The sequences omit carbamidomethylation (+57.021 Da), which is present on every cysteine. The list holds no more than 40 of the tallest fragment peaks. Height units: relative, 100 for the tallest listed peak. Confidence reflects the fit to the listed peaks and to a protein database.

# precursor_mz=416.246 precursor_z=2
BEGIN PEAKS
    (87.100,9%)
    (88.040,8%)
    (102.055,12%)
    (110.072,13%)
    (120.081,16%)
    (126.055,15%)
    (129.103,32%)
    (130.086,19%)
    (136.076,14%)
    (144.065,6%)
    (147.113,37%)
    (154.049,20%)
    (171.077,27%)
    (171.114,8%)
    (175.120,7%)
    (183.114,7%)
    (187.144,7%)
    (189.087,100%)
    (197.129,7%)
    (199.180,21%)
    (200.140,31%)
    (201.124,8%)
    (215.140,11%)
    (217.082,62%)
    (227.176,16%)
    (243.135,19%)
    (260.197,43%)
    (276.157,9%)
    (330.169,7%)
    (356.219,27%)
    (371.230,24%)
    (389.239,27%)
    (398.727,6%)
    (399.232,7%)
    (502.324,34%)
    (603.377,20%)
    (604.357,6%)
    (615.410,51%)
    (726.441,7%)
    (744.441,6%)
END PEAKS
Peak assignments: y1+ +K 147.113; y2+ +L 260.197; y3+ +E 389.239; y4+ +I 502.324; y5+ +L 615.410; b2+ +SE 217.082; b3+ +L 330.169; y1-H2O+ 129.103; y1-NH3+ 130.086; y3-H2O+ 371.230; y6-H2O+ 726.441; a2+ 189.087; internal LI-CO 199.180; internal EL-CO 215.140; internal LI 227.176; internal EL 243.135; internal ELI 356.219; imm E 102.055
Proposed peptide: SELIELK
Probability: 0.98
Molecular formula: C37H66N8O13
Calculated monoisotopic mass: 830.4749 Da
Order not shown by the fragments: S1-E2

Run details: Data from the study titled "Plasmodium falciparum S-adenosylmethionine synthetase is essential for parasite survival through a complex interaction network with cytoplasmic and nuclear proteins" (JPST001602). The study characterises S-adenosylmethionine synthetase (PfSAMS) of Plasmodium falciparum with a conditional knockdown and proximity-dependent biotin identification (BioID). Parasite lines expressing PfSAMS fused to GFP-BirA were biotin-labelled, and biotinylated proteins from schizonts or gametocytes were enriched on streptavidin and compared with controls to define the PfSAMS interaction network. The sample: organism: Plasmodium falciparum; strain: NF54; extract: streptavidin pull-down of biotinylated proteins; method: nanoLC-MS/MS Orbitrap Exploris 480 DDA positive mode. The protease used was trypsin. The technique used to fragment the peptides was HCD.